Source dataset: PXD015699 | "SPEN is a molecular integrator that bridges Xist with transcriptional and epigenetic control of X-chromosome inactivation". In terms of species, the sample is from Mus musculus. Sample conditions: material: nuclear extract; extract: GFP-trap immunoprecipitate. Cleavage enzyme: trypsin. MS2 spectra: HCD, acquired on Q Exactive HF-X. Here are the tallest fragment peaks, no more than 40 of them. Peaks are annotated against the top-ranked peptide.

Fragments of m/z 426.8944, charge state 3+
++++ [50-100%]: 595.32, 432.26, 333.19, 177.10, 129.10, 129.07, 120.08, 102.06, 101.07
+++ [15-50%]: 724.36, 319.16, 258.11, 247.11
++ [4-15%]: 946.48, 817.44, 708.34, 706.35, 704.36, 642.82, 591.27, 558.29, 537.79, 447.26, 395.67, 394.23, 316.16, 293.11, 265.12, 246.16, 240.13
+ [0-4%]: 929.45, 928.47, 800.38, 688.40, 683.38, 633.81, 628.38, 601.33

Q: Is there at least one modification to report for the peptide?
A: No modification to report.

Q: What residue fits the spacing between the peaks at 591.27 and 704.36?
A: gap=113.09; residue=leucine or isoleucine (L/I); residue mass=113.08

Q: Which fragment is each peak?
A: y1-H2O (129.10), b3 (333.19), imm(Q) (101.07), a2 (177.10), imm(F) (120.08), imm(E) (102.06), y3 (319.16), y9++ (537.79), b5 (591.27), y4 (447.26), y5-NH3 (558.29), b3-NH3 (316.16), y8 (946.48), y7 (817.44), b6 (704.36), y8-H2O (928.47), y6 (688.40), y8-NH3 (929.45)

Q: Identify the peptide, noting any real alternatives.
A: GFKEEIQKGDK, probability 99%